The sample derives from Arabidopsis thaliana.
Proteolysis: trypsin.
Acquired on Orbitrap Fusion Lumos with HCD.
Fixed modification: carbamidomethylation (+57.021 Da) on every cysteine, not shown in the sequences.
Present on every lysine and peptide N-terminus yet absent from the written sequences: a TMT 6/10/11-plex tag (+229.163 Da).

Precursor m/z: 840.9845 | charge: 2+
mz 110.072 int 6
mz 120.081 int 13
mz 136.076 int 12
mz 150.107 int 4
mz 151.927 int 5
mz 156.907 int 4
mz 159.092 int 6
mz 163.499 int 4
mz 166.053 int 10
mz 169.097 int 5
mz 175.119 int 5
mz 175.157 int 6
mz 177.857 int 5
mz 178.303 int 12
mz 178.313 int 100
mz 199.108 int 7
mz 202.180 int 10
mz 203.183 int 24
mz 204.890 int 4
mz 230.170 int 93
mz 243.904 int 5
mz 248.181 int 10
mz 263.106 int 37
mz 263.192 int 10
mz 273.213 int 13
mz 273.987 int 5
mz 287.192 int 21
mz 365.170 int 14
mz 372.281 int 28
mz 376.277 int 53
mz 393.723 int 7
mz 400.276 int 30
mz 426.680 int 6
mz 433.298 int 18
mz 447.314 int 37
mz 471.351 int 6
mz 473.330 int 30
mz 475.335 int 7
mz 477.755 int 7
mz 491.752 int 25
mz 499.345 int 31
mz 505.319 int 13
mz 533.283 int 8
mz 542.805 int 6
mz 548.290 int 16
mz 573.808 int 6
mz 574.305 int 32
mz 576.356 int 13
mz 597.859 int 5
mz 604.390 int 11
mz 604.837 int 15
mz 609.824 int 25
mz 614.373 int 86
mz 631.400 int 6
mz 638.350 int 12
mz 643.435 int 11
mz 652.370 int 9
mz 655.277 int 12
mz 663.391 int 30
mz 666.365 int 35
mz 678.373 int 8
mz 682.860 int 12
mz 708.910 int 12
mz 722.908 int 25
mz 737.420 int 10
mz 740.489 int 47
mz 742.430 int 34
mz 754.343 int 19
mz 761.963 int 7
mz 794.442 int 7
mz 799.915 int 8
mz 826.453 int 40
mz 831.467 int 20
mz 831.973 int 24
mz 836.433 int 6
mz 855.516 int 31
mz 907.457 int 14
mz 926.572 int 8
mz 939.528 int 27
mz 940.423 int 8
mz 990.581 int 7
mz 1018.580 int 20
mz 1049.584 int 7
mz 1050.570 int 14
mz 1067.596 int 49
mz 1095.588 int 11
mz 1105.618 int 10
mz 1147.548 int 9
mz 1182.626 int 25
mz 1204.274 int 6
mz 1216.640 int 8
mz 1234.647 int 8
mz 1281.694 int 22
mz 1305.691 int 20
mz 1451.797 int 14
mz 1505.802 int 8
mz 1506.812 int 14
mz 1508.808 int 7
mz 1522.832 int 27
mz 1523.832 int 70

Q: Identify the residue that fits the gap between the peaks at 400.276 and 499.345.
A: The two peaks differ by 99.069; this matches valine (V), residue mass 99.068.

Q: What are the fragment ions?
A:
mz,ion
136.076,Y immonium
230.170,whole tag
287.192,b1
372.281,a2
376.277,y1
400.276,b2
447.314,y2
471.351,a3
499.345,b3
576.356,y3
614.373,b4
663.391,y4
742.430,b5
826.453,y5
831.973,p-H2O^2
855.516,b6
990.581,a7
1018.580,b7
1049.584,y7-H2O
1050.570,y7-NH3
1067.596,y7
1105.618,b8
1182.626,y8
1216.640,b9-H2O
1234.647,b9
1281.694,y9
1305.691,b10

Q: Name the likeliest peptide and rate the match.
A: GIVDQLYSEAK - almost certain

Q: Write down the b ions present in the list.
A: b1, b2, b3, b4, b5, b6, b7, b8, b9 and b10.

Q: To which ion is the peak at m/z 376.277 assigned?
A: The peak at m/z 376.277 comes from y1, that is, the last residue (K), charge 1+.

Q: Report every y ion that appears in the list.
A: y1, y2, y3, y4, y5, y7, y8 and y9.

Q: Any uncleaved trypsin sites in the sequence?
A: Zero missed sites.